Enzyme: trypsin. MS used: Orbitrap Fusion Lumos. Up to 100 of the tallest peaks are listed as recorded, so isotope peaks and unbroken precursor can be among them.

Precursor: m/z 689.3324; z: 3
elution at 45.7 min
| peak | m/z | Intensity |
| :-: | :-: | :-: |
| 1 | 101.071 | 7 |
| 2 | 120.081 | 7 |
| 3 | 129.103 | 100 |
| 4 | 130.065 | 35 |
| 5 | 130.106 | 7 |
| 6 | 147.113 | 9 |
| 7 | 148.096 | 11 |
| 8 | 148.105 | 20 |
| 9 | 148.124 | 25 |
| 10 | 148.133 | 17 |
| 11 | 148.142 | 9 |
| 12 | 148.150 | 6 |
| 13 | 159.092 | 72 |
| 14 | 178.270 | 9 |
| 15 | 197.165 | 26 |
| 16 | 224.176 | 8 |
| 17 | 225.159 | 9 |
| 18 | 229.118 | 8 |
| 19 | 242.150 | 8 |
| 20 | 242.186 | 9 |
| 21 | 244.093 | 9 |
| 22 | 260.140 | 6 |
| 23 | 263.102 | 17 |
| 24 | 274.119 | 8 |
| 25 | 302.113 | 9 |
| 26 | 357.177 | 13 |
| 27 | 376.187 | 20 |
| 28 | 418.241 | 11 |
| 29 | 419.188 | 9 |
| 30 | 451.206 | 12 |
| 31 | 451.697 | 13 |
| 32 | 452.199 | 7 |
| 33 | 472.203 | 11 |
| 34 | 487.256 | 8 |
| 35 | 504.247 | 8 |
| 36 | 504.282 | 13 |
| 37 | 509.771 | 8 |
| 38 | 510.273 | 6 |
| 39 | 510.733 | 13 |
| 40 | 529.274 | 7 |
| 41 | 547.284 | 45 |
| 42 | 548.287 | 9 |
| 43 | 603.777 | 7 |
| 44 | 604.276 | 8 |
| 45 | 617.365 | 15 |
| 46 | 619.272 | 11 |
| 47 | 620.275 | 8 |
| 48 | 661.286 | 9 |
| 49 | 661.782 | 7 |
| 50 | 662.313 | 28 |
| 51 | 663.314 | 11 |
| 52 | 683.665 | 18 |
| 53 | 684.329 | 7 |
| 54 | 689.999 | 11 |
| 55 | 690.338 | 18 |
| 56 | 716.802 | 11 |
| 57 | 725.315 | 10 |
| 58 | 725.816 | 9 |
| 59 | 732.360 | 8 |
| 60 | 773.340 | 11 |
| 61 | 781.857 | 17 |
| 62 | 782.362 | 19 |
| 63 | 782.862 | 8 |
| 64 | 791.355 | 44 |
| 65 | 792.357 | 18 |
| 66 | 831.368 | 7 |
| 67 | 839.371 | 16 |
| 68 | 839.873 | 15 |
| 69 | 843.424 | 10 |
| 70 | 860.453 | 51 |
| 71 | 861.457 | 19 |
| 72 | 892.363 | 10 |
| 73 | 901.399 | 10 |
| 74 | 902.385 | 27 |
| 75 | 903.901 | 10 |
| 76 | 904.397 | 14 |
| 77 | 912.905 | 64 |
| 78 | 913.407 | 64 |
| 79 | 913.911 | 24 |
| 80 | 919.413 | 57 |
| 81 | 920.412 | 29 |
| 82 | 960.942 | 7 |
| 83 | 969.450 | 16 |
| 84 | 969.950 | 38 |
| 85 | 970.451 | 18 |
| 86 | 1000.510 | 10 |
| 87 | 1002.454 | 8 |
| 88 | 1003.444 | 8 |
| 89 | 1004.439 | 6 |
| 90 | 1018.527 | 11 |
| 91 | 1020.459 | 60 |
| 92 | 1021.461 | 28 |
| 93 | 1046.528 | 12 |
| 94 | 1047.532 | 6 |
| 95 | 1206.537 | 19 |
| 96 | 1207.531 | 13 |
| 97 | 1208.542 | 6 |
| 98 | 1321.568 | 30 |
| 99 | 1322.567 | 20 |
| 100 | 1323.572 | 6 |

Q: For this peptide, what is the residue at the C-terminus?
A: The residue is lysine (K).

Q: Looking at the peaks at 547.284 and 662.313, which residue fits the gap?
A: For a gap of 115.029, the match is aspartate (D), with residue mass 115.027.

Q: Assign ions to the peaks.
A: 101.071 Imm-Q, 120.081 Imm-F, 129.103 y1-H2O, 130.106 y1-H2O isotope, 147.113 y1, 159.092 Imm-W, 224.176 b2-H2O, 225.159 b2-NH3, 229.118 int DL, 242.150 int LQ, 242.186 b2, 244.093 int QD, 263.102 int FD, 274.119 int DW-CO, 302.113 int DW, 357.177 int DLQ, 376.187 int IFD, 418.241 y3, 451.206 y7-H2O²⁺, 451.697 y7-NH3²⁺, 452.199 y7-NH3²⁺ isotope, 472.203 int DLQD, 487.256 b4-NH3, 504.247 int FDLQ, 504.282 b4, 510.733 y8²⁺, 529.274 y4-H2O, 547.284 y4, 548.287 y4 isotope, 603.777 y9²⁺, 604.276 y9²⁺ isotope, 617.365 b5, 661.286 y10²⁺, 661.782 y10²⁺ isotope, 662.313 y5, 663.314 y5 isotope, 716.802 y11-NH3²⁺, 725.315 y11²⁺, 725.816 y11²⁺ isotope, 773.340 y6-H2O, 781.857 y12²⁺, 782.362 y12²⁺ isotope, 782.862 y12²⁺ 2nd isotope, 791.355 y6, 792.357 y6 isotope, 839.371 y13²⁺, 839.873 y13²⁺ isotope, 843.424 b7-NH3, 860.453 b7, 861.457 b7 isotope, 901.399 y7-H2O, 902.385 y7-NH3, 903.901 y14-H2O²⁺, 904.397 y14-NH3²⁺, 912.905 y14²⁺, 913.407 y14²⁺ isotope, 913.911 y14²⁺ 2nd isotope, 919.413 y7, 920.412 y7 isotope, 960.942 y15-NH3²⁺, 969.450 y15²⁺, 1002.454 y8-H2O, 1020.459 y8, 1021.461 y8 isotope, 1046.528 b8, 1047.532 b8 isotope, 1206.537 y9, 1207.531 y9 isotope, 1208.542 y9 2nd isotope, 1321.568 y10, 1322.567 y10 isotope, 1323.572 y10 2nd isotope

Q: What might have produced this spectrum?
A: KIFDLQDWTQEDERDK 0.99

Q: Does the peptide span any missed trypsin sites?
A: Missed sites: 2, after K1 and R14.